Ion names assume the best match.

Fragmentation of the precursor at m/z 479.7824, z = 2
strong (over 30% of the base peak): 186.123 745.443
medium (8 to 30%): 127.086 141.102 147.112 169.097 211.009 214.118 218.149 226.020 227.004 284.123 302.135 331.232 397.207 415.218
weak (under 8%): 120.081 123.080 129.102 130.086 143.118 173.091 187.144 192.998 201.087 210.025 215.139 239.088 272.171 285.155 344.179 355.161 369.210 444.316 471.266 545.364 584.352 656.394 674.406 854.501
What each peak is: 147.112 (y1) | 218.149 (y2) | 331.232 (y3) | 444.316 (y4) | 545.364 (y5) | 674.406 (y6) | 745.443 (y7) | 214.118 (b2) | 285.155 (b3) | 129.102 (y1-H2O) | 130.086 (y1-NH3) | 656.394 (y6-H2O) | 186.123 (a2) | 471.266 (precursor-NH3^2) | 173.091 (internal-AE-CO) | 187.144 (internal-TI-CO) | 201.087 (internal-AE) | 215.139 (internal-TI) | 284.123 (internal-AET-H2O) | 302.135 (internal-AET) | 344.179 (internal-ETI) | 415.218 (internal-AETI)
What it could be:
- NVAETIIAK (confidence 99%)
Modifications: none | Elemental formula: C42H75N11O14 | Calculated mass: 957.5495 Da | Intensity explained: 66% | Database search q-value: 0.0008 | Precursor neutral mass: 957.550 Da

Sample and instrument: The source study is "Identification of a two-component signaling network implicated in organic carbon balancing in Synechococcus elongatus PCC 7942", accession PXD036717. Taxon: Synechococcus elongatus PCC 7942 = FACHB-805. Digestion was done with trypsin. The experiment used Q Exactive as its mass spectrometer. The software merged each recognised isotope cluster into one peak at charge 1.